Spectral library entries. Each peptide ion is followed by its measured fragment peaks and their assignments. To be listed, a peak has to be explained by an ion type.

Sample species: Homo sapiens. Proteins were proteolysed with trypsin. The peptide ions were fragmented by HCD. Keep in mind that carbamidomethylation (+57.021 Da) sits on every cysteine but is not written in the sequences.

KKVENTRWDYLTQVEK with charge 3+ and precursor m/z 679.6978
* 101.071 -> 8.8 [Q immonium]
* 101.108 -> 8.5 [a1]
* 102.055 -> 6.6 [E immonium]
* 129.102 -> 100.0 [b2 2+]
* 130.086 -> 14.9 [y1-NH3]
* 136.076 -> 7.7 [Y immonium]
* 147.113 -> 28.2 [y1]
* 230.113 -> 2.6 [internal-TQ]
* 240.171 -> 5.9 [b2-NH3]
* 257.197 -> 15.1 [b2]
* 258.144 -> 17.1 [y2-H2O]
* 276.154 -> 19.3 [y2]
* 375.225 -> 9.4 [y3]
* 579.304 -> 9.7 [b9 2+]
* 604.331 -> 6.6 [y5]
* 636.998 -> 13.4 [y15 3+]
* 660.838 -> 5.2 [b10 2+]
* 674.022 -> 43.0 [precursor-NH3 3+]
* 717.387 -> 10.0 [b11 2+]
* 758.892 -> 4.9 [b12-H2O 2+]
* 759.394 -> 9.8 [b12-NH3 2+]
* 767.897 -> 7.9 [b12 2+]
* 768.398 -> 11.3 [b12 2+ M+1]
* 776.896 -> 8.2 [y12 2+]
* 822.931 -> 5.0 [b13-H2O 2+]
* 823.420 -> 7.5 [b13-NH3 2+]
* 831.933 -> 17.6 [b13 2+]
* 832.434 -> 19.8 [b13 2+ M+1]
* 841.413 -> 20.2 [y13 2+]
* 880.477 -> 11.3 [y7]
* 881.472 -> 17.2 [b14 2+]
* 890.948 -> 69.0 [y14 2+]
* 891.447 -> 85.3 [y14 2+ M+1]
* 945.985 -> 11.7 [b15 2+]
* 946.490 -> 16.8 [b15 2+ M+1]
* 954.995 -> 45.7 [y15 2+]
Certainty: 0.99

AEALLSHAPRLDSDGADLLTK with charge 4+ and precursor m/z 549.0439
* 110.072 -> 3.2 [H immonium]
* 129.103 -> 13.2 [y1-H2O]
* 130.087 -> 7.9 [y1-NH3]
* 147.113 -> 12.4 [y1]
* 157.134 -> 17.2 [internal-AL-CO]
* 173.092 -> 100.0 [a2]
* 185.129 -> 17.2 [internal-AL]
* 199.181 -> 3.8 [internal-LL-CO]
* 201.087 -> 75.6 [b2]
* 201.123 -> 8.6 [internal-LS]
* 209.104 -> 3.0 [internal-HA]
* 225.098 -> 4.6 [internal-SH]
* 227.176 -> 2.8 [internal-LL]
* 229.119 -> 2.9 [internal-LD]
* 230.150 -> 6.2 [y2-H2O]
* 248.161 -> 27.0 [y2]
* 272.124 -> 16.3 [b3]
* 298.214 -> 5.4 [internal-ALL]
* 361.245 -> 16.7 [y3]
* 474.330 -> 27.0 [y4]
* 536.951 -> 3.3 [y15 3+]
* 565.962 -> 4.4 [y16 3+]
* 589.356 -> 26.3 [y5]
* 603.656 -> 8.0 [y17 3+]
* 641.351 -> 4.9 [y18 3+]
* 660.393 -> 4.6 [y6]
* 665.030 -> 41.9 [y19 3+]
* 684.333 -> 2.8 [internal-PRLDSD]
* 700.875 -> 9.9 [y13 2+]
* 708.046 -> 6.2 [y20 3+]
* 717.417 -> 14.4 [y7]
* 736.392 -> 12.8 [y14 2+]
* 767.387 -> 7.0 [b15 2+]
* 767.893 -> 8.9 [b15 2+ M+1]
* 804.924 -> 8.1 [y15 2+]
* 848.439 -> 13.4 [y16 2+]
* 860.421 -> 5.3 [b17 2+]
* 904.980 -> 5.9 [y17 2+]
* 919.479 -> 5.0 [y9]
Certainty: 0.99